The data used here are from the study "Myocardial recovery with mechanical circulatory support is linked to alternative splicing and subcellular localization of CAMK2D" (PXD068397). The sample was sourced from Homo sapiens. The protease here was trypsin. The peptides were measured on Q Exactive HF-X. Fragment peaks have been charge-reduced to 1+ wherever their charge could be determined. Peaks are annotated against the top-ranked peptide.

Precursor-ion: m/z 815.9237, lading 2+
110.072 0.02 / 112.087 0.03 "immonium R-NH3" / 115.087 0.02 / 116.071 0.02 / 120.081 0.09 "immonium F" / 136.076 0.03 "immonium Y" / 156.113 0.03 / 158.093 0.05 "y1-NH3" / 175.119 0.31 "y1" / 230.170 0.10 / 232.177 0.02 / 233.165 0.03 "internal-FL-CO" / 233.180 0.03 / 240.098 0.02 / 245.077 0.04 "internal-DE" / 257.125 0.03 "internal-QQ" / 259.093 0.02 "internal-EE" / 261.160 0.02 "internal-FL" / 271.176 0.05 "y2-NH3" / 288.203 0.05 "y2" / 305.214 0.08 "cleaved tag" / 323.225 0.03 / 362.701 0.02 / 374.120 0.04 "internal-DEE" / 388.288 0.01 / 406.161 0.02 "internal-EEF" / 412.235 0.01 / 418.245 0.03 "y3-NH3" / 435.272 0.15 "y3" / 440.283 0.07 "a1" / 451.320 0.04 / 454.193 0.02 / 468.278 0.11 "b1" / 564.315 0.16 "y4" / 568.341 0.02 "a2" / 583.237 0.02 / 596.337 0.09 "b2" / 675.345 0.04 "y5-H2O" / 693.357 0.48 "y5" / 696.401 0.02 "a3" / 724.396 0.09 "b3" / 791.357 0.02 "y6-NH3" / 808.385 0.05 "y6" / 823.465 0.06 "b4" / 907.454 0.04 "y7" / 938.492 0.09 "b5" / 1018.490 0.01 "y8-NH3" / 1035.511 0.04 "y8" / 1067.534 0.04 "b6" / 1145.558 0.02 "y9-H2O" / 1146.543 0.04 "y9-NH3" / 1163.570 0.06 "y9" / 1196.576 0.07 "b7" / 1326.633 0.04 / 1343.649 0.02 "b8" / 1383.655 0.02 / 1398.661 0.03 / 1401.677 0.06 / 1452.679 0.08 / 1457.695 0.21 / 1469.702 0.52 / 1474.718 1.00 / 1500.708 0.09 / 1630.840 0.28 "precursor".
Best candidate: [TMTpro]-YQQVDEEFLR, 99%
Mods: a TMTpro tag on the N-terminus | Monoisotopic mass: 1629.8323 Da | Precursor mass error: +0.3 ppm | Intensity explained: 55% | Source protein: Platelet-derived growth factor receptor beta (PDGFRB, P09619) | Taxon: Homo sapiens